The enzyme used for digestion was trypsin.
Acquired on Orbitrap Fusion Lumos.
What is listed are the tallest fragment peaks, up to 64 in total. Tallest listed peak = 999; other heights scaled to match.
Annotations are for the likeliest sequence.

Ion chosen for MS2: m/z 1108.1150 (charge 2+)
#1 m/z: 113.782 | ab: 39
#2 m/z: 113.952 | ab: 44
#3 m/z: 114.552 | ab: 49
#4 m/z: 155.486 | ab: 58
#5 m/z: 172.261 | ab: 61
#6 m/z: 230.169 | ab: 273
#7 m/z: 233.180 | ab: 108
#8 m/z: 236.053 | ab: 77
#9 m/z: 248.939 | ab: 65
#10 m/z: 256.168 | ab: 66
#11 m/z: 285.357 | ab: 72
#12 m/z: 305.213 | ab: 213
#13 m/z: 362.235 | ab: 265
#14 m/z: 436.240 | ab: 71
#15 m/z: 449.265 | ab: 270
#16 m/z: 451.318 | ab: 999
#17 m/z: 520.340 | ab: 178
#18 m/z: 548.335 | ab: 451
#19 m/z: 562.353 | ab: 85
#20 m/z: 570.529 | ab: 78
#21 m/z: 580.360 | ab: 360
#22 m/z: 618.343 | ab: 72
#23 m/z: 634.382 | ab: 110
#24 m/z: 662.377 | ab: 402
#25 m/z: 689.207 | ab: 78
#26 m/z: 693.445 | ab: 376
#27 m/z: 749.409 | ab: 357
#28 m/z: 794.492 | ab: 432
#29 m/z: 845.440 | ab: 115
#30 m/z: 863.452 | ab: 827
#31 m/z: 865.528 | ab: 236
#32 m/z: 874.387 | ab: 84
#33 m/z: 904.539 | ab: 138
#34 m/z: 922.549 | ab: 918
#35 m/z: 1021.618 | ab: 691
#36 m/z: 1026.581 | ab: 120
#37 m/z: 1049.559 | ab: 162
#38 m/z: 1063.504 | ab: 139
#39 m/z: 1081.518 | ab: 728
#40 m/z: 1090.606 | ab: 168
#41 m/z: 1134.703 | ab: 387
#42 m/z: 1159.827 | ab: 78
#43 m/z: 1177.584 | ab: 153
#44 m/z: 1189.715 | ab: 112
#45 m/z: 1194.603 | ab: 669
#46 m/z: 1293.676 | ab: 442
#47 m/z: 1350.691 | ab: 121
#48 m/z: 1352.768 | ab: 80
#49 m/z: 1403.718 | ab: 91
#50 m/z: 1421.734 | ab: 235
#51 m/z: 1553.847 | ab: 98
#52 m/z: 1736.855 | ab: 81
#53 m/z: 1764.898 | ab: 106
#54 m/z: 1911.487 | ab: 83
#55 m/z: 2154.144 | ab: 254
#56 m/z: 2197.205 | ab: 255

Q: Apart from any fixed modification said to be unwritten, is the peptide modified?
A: Yes, this peptide carries a TMTpro tag on the N-terminus, dioxidation on W7 and a TMTpro tag on K15.

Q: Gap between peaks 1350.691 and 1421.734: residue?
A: The residue matching the gap of 71.043 is alanine (A), residue mass 71.037.

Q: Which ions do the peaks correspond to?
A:
- y1, 451.318
- y6, 922.549
- b6, 863.452
- b7, 1081.518
- y7, 1021.618
- b8, 1194.603
- b3, 548.335
- b9, 1293.676
- y4, 794.492
- b4, 662.377
- y8, 1134.703
- y3, 693.445
- y2, 580.360
- b5, 749.409
- b2, 449.265
- b1, 362.235
- y5, 865.528
- b11, 1421.734
- whole tag, 305.213
- a3, 520.340
- b8-NH3, 1177.584
- b7-H2O, 1063.504
- y6-H2O, 904.539
- b10, 1350.691
- b6-H2O, 845.440
- a4, 634.382
- b14, 1764.898
- y11, 1553.847
- b11-H2O, 1403.718
- y2-H2O, 562.353
- y9, 1352.768

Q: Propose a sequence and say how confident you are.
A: {"[+304.2071]-GSVNSNW[+31.9898]IVGATLEK[+304.2071]": 0.90}

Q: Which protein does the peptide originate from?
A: Mitochondrial import receptor subunit TOM40 homolog (Tomm40, Q9QYA2), residues 316 to 330.

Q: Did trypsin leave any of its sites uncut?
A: None present.

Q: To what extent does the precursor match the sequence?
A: Since the calculated m/z is 1108.1143, the error works out to +0.6 ppm.

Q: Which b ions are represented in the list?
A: b1, b2, b3, b4, b5, b6, b7, b8, b9, b10, b11 and b14.